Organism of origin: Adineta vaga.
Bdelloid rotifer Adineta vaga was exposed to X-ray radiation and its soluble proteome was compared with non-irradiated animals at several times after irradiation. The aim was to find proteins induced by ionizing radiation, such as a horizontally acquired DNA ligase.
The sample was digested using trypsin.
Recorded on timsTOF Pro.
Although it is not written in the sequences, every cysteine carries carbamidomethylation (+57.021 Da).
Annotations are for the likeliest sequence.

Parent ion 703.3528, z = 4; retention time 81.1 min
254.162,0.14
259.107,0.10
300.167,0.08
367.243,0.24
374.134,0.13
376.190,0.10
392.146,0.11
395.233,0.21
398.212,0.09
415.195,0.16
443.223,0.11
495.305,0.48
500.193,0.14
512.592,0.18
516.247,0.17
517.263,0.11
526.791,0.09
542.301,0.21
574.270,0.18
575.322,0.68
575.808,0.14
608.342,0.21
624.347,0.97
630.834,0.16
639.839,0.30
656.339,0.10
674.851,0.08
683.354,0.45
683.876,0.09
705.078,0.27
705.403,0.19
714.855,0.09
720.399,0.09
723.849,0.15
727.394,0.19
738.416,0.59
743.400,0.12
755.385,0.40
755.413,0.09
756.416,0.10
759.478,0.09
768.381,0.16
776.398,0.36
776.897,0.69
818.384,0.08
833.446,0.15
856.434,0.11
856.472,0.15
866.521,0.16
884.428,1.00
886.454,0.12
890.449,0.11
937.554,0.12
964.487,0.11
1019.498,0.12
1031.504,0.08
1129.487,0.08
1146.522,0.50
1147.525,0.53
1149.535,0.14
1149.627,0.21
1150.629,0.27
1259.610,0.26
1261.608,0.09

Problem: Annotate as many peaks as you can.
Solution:
| m/z | ion |
|---|---|
| 395.23 | y3+ +TFK |
| 542.30 | y4+ +F |
| 738.42 | y6+ +PV |
| 866.52 | y7+ +K |
| 937.55 | y8+ +A |
| 526.79 | y9++ +D |
| 1149.63 | y10+ +P |
| 575.32 | y10++ |
| 639.84 | y11++ +E |
| 683.35 | y12++ +S |
| 776.40 | y13++ +W |
| 890.45 | y15++ +DL |
| 254.16 | b2+ +RP |
| 367.24 | b3+ +I |
| 495.31 | b4+ +Q |
| 624.35 | b5+ +E |
| 755.39 | b6+ +M |
| 884.43 | b7+ +E |
| 1031.50 | b8+ +F |
| 516.25 | b8++ |
| 1146.52 | b9+ +D |
| 1259.61 | b10+ +L |
| 720.40 | y6-H2O+ |
| 630.83 | y11-H2O++ |
| 674.85 | y12-NH3++ |
| 1019.50 | y17-H2O++ |
| 1149.54 | y19-H2O++ |
| 1129.49 | b9-NH3+ |
| 727.39 | a6+ |
| 856.43 | a7+ |
| 374.13 | int. EFD-H2O |
| 392.15 | int. EFD |
| 415.20 | int. DLW |
| 608.34 | int. PDAKPV |
| 1147.53 | b9+ M+1 |
| 1150.63 | y10+ M+1 |

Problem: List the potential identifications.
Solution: RPIQEMEFDLWSEPDAKPVFTFK
Assignment confidence: 99%
Lower-ranked matches: n/a

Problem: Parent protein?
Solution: non-specific serine/threonine protein kinase (EDS130_LOCUS7710, A0A813X2V2, Adineta ricciae), residues 5215 to 5237 (shared; other genes: 2).

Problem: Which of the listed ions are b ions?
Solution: b2, b3, b4, b5, b6, b7, b8, b9 and b10.

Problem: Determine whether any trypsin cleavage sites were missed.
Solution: None were missed.